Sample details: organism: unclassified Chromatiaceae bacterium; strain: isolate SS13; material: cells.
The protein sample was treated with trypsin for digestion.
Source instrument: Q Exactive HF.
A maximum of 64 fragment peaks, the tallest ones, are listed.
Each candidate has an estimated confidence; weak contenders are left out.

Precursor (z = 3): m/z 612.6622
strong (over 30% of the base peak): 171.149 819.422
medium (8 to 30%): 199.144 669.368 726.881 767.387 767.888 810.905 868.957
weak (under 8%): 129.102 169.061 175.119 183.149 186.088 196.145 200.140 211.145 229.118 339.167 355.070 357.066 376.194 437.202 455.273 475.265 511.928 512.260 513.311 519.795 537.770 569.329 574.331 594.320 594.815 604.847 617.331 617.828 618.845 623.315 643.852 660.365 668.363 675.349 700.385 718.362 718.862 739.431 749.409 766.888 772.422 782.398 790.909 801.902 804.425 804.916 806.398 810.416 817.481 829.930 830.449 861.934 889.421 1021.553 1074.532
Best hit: [Gln->pyro-Glu]-QLDPLVIGKEHYDVAR
P(correct): 0.90
Elemental formula: C83H130N22O25
Precursor mass error: +3.8 ppm
Matched intensity: 7%
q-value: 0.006
Ion assignments:
mz,ion
175.119,y1
594.320,y10^2+
700.385,y12^2+
1074.532,y9
537.770,y9^2+
437.202,b4
643.852,y11^2+
623.315,y5
889.421,y7